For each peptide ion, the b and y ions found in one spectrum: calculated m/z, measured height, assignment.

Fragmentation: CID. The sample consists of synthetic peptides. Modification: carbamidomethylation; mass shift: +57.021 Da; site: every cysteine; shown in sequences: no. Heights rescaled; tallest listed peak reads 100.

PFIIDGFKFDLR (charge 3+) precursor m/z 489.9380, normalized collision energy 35
- 175.119	3 y1
- 245.128	17 b2
- 275.653	1 y4^2+
- 288.203	84 y2
- 339.700	2 y5^2+
- 358.213	10 b3
- 403.230	3 y3
- 413.235	3 y6^2+
- 441.745	21 y7^2+
- 459.758	4 b8^2+
- 471.297	11 b4
- 499.259	12 y8^2+
- 550.298	5 y4
- 555.801	19 y9^2+
- 586.324	8 b5
- 590.805	100 b10^2+
- 612.343	74 y10^2+
- 643.345	2 b6
- 647.348	2 b11^2+
- 678.393	3 y5
- 685.877	41 y11^2+
- 790.413	3 b7
- 918.508	1 b8
- 997.510	2 y8

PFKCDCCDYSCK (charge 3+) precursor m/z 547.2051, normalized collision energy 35
- 245.128	8 b2
- 279.123	2 y4^2+
- 307.143	9 y2
- 324.644	16 b5^2+
- 373.223	7 b3
- 394.175	18 y3
- 404.659	9 b6^2+
- 416.652	5 y6^2+
- 484.675	6 b7^2+
- 496.667	41 y7^2+
- 533.254	9 b4
- 557.239	33 y4
- 623.720	4 b9^2+
- 634.196	8 y9^2+
- 648.281	21 b5
- 667.236	6 b10^2+
- 672.266	29 y5
- 698.243	73 y10^2+
- 747.251	5 b11^2+
- 771.778	100 y11^2+
- 808.312	4 b6
- 832.296	16 y6
- 968.342	1 b7
- 992.327	13 y7
- 1083.369	2 b8
- 1107.354	2 y8
- 1267.385	5 y9

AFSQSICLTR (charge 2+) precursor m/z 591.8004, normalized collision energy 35
- 175.119	5 y1
- 219.113	19 b2
- 276.167	26 y2
- 306.145	11 b3
- 375.202	1 y6^2+
- 389.251	23 y3
- 434.203	10 b4
- 439.232	5 y7^2+
- 482.748	100 y8^2+
- 521.235	16 b5
- 549.281	94 y4
- 556.282	10 y9^2+
- 634.320	22 b6
- 662.365	45 y5
- 749.397	86 y6
- 794.350	7 b7
- 877.456	23 y7
- 907.434	13 b8
- 964.488	71 y8
- 1008.482	12 b9

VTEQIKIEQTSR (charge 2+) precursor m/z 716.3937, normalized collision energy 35
- 262.151	2 y2
- 330.166	2 b3
- 363.199	5 y3
- 431.243	3 y7^2+
- 458.225	12 b4
- 487.785	2 y8^2+
- 491.257	21 y4
- 535.298	3 b9^2+
- 551.814	9 y9^2+
- 571.309	13 b5
- 585.822	1 b10^2+
- 616.336	26 y10^2+
- 620.300	55 y5
- 666.859	33 y11^2+
- 699.404	6 b6
- 733.384	68 y6
- 812.488	15 b7
- 861.479	100 y7
- 941.530	8 b8
- 974.563	34 y8
- 1069.589	2 b9
- 1102.621	8 y9
- 1170.636	1 b10
- 1231.664	5 y10

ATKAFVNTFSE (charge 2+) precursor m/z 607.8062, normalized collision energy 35
- 235.092	47 y2
- 301.187	7 b3
- 372.224	15 b4
- 382.161	19 y3
- 417.229	5 b8^2+
- 483.209	24 y4
- 490.764	12 b9^2+
- 519.293	57 b5
- 521.764	6 y9^2+
- 534.280	18 b10^2+
- 572.288	14 y10^2+
- 597.251	45 y5
- 618.361	100 b6
- 696.320	53 y6
- 732.404	32 b7
- 833.452	27 b8
- 843.388	21 y7
- 914.425	22 y8
- 980.520	82 b9
- 1042.520	11 y9
- 1067.552	34 b10

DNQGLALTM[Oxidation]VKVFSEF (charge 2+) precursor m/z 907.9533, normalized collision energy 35
- 295.129	3 y2
- 358.136	3 b3
- 382.161	15 y3
- 415.157	5 b4
- 501.752	1 y8^2+
- 528.241	11 b5
- 529.229	21 y4
- 552.276	1 y9^2+
- 594.308	3 b11^2+
- 599.278	12 b6
- 628.298	12 y5
- 643.842	9 b12^2+
- 700.878	3 y12^2+
- 712.362	20 b7
- 717.376	17 b13^2+
- 729.389	4 y13^2+
- 756.393	62 y6
- 760.893	17 b14^2+
- 793.418	68 y14^2+
- 813.410	14 b8
- 825.414	100 b15^2+
- 850.440	8 y15^2+
- 855.461	36 y7
- 960.445	11 b9
- 1002.496	34 y8
- 1059.514	33 b10
- 1103.544	68 y9
- 1187.609	14 b11
- 1216.628	35 y10
- 1286.677	53 b12
- 1287.665	78 y11
- 1400.749	3 y12
- 1433.746	54 b13
- 1457.771	12 y13
- 1520.778	16 b14

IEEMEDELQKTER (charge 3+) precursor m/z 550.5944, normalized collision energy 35
- 243.134	11 b2
- 372.177	3 b3
- 387.727	5 y6^2+
- 452.248	3 y7^2+
- 509.762	4 y8^2+
- 533.304	2 y4
- 574.283	6 y9^2+
- 639.803	9 y10^2+
- 704.325	100 y11^2+
- 768.846	23 y12^2+
- 774.447	2 y6

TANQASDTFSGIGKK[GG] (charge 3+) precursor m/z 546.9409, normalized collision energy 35
- 173.092	7 b2
- 261.156	14 y1
- 280.182	7 y4^2+
- 287.135	3 b3
- 308.692	7 y5^2+
- 352.208	15 y6^2+
- 389.251	10 y2
- 415.194	9 b4
- 425.743	22 y7^2+
- 446.272	100 y3
- 476.267	53 y8^2+
- 486.231	15 b5
- 533.780	18 y9^2+
- 559.356	21 y4
- 573.263	6 b6
- 577.296	20 y10^2+
- 612.815	24 y11^2+
- 616.378	55 y5
- 676.844	20 y12^2+
- 688.290	10 b7
- 689.833	11 b14^2+
- 703.410	53 y6
- 733.865	96 y13^2+
- 769.384	12 y14^2+
- 789.337	19 b8
- 850.478	6 y7
- 936.406	7 b9
- 1023.438	2 b10
- 1080.459	15 b11
- 1193.543	1 b12